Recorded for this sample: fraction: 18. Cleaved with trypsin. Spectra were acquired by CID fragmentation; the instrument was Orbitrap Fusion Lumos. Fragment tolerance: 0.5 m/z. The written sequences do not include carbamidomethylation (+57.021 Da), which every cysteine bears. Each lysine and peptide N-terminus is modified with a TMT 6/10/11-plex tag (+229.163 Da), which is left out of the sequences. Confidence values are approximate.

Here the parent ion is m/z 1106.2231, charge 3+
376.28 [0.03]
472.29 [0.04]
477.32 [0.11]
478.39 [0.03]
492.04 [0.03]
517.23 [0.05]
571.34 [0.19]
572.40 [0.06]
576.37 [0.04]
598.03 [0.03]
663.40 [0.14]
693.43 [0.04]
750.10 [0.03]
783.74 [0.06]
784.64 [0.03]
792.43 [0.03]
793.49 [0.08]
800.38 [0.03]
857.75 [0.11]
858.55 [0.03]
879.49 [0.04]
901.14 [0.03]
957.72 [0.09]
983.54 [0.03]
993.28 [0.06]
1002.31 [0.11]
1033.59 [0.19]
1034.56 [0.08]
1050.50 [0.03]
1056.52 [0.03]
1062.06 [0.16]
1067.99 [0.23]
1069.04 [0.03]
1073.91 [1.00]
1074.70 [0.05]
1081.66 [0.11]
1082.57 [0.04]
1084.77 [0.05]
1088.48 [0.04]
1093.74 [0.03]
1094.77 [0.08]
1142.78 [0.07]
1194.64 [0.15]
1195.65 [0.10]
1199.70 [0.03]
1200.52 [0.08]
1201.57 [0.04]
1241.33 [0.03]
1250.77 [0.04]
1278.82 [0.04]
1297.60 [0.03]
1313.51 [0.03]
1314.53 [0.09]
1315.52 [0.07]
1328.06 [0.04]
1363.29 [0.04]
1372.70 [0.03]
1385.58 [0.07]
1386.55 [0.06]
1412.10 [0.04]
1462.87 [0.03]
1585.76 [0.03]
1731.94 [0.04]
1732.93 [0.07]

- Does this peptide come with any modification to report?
  Yes. Modification entry: phosphorylation on S19.

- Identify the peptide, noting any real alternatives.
    ELVPDQAVISDSTFSLANS[+79.9663]PGSESVTK, confident

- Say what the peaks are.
  y1 = 376.28, y2 = 477.32, y3 = 576.37, y4 = 663.40, y5 = 792.43, y6 = 879.49, y8 = 1033.59, y8(2+) = 517.23, y9 = 1200.52, y10 = 1314.53, y11 = 1385.58, y11(2+) = 693.43, y13 = 1585.76, y14 = 1732.93, y18(2+) = 1062.06, b2 = 472.29, b3 = 571.34, b8 = 1081.66, b9 = 1194.64, b14 = 1731.94, b17(2+) = 1002.31, y10-NH3 = 1297.60, b16-H2O(2+) = 957.72, b19-H3PO4(2+) = 1093.74, b23-H3PO4(2+) = 1278.82, b14-H2O(2+) or y14-H2O(2+) = 857.75, prec-H3PO4(3+) = 1073.91, y2+i = 478.39, b3+i = 572.40, y8+i = 1034.56, b8+i = 1082.57, b9+i = 1195.65, y9+i = 1201.57, y10+i = 1315.52, y11+i = 1386.55

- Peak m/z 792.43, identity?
  That peak, m/z 792.43, is y5: the last 5 residues (ESVTK), charge 1+.

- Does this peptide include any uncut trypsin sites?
  The peptide contains none.